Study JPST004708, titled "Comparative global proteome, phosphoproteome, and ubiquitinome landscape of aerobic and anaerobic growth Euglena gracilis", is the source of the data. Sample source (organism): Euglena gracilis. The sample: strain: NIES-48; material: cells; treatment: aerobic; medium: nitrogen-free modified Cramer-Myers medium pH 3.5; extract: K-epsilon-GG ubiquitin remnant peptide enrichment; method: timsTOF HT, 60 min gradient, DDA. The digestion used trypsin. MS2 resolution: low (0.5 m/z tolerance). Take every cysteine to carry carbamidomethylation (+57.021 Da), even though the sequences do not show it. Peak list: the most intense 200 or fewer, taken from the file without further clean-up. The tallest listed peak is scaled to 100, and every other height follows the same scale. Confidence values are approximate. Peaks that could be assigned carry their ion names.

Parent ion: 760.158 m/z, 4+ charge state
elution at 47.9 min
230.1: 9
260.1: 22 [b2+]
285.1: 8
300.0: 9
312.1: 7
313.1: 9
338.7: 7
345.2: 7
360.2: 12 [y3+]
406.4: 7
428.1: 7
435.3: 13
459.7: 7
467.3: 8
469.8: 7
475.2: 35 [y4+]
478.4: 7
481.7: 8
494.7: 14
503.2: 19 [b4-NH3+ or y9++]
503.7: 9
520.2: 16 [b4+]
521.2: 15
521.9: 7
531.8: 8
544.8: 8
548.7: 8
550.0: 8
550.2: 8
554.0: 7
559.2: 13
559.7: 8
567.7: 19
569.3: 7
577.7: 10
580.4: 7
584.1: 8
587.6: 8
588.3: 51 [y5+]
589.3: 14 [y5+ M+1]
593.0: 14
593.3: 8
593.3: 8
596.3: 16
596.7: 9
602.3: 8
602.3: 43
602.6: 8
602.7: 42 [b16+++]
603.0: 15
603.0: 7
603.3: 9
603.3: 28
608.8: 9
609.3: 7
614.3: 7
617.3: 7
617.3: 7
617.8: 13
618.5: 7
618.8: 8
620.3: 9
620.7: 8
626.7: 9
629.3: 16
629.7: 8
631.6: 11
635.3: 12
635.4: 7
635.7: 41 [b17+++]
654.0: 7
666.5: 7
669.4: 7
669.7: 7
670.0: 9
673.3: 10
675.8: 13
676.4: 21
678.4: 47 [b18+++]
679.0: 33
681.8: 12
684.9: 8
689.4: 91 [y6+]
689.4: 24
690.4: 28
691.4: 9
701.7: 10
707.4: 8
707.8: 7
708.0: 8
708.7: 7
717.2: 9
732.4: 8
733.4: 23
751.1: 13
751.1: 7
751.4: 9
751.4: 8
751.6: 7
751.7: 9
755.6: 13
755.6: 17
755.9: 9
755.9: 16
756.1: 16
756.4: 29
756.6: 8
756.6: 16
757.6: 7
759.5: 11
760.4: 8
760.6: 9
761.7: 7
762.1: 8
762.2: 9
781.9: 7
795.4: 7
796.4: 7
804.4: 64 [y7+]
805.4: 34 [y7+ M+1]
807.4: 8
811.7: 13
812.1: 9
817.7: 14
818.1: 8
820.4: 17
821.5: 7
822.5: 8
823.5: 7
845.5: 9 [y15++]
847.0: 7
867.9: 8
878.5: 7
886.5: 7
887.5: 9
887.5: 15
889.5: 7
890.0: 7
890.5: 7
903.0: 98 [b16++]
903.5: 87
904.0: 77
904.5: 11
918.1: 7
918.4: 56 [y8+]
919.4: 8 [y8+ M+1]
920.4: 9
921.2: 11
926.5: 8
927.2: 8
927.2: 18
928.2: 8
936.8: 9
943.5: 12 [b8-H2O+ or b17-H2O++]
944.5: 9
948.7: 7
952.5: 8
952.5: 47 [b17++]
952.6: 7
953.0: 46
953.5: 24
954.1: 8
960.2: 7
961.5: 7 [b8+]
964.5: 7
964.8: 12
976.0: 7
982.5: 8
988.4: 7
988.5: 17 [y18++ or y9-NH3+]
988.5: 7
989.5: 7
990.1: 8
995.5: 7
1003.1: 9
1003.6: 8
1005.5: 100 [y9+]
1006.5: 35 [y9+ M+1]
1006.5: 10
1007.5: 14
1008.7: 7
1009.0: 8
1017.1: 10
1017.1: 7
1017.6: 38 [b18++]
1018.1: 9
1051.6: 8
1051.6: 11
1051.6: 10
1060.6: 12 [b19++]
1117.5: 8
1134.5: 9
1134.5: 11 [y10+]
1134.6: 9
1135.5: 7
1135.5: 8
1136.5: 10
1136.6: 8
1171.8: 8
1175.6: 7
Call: MQIFVKTLTGKTITLEVESNDTIDNVK (confidence 99%)
Modified residues: none
Share of listed intensity explained: 33%
Bond coverage: 13 of 26
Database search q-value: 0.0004
Order not fixed by the main ion series: M1-Q2, I3-F4, V5-L8, T9-T12, I13-E16, N25-K27